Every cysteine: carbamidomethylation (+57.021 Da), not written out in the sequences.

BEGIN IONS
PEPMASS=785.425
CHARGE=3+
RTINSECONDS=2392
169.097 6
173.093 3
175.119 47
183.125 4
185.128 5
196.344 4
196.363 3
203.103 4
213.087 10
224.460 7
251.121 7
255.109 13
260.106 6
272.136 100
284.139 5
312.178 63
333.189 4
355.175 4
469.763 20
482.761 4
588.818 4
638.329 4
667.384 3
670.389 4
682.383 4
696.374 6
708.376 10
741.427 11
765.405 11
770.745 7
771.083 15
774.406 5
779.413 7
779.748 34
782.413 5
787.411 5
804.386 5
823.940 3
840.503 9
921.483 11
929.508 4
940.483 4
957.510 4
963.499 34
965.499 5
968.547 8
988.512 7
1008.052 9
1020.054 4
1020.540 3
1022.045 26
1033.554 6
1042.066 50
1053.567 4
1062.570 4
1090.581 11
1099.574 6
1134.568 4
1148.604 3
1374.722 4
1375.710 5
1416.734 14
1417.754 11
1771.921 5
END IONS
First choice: RDPQTLARPWAVPGTPGLEHR
Conf.: 99%
Mods: none
Chemical formula: C104H164N34O29
Calculated monoisotopic mass: 2353.2403 Da
Bonds covered: 11 of 20
Protein's organism: Streptomyces peucetius
Peak labels:
175.12  y1
185.13  int. LA
213.09  int. DP
255.11  b2-17
272.14  b2
284.14  int. PW
312.18  y2
355.18  int. PWA
469.76  b8^2+
638.33  b11-17^2+
696.37  b12^2+
708.38  y6
779.41  parent-18^3+
779.75  parent-17^3+
782.41  b7
823.94  b15^2+
921.48  b8-17
929.51  y17^2+
957.51  b18^2+
963.50  y9
1022.05  b19^2+
1033.55  y19-17^2+
1042.07  y19^2+
1062.57  y10
1090.58  b20^2+
1099.57  y20^2+
1374.72  b12-17
1416.73  y13

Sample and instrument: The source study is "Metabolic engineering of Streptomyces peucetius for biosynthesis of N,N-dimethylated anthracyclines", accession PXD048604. The sample analysed here came from Streptomyces peucetius subsp. caesius. Proteolysis was carried out with trypsin. Instrument: Q Exactive HF (fragmentation by HCD).